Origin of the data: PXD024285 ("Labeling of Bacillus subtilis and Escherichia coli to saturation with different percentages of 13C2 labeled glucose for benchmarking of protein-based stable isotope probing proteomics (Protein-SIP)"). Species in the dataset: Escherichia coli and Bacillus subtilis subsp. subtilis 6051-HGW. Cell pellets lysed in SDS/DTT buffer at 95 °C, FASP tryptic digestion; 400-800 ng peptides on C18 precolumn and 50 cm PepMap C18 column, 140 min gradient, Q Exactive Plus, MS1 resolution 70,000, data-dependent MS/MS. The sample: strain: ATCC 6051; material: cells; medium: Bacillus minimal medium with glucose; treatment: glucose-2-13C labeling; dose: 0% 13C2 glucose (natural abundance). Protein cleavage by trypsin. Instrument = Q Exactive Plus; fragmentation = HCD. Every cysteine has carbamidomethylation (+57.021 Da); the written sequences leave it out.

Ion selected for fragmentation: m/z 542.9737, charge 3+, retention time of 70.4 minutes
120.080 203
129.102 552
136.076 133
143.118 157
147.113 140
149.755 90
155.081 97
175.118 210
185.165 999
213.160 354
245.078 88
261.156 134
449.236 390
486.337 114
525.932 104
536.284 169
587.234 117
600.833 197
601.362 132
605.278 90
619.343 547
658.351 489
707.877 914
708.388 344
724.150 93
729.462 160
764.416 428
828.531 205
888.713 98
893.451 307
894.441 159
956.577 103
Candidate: VLVDDEGAVKDVVIR
Est. probability: 99%
Modified residues: none | Molecular formula: C71H123N19O24 | Calculated mass: 1625.8988 Da | Cleavages seen: 10 of 14 | Species: Bacillus subtilis
Peaks accounted for:
120.080 203 none
129.102 552 none
136.076 133 none
143.118 157 none
147.113 140 none
149.755 90 none
155.081 97 none
175.118 210 y1
185.165 999 a2
213.160 354 b2
245.078 88 int DE
261.156 134 none
449.236 390 none
486.337 114 y4
525.932 104 none
536.284 169 none
587.234 117 none
600.833 197 y11(2+)
601.362 132 y5
605.278 90 none
619.343 547 none
658.351 489 y12(2+)
707.877 914 y13(2+)
708.388 344 none
724.150 93 none
729.462 160 y6
764.416 428 y14(2+)
828.531 205 y7
888.713 98 none
893.451 307 none
894.441 159 none
956.577 103 y9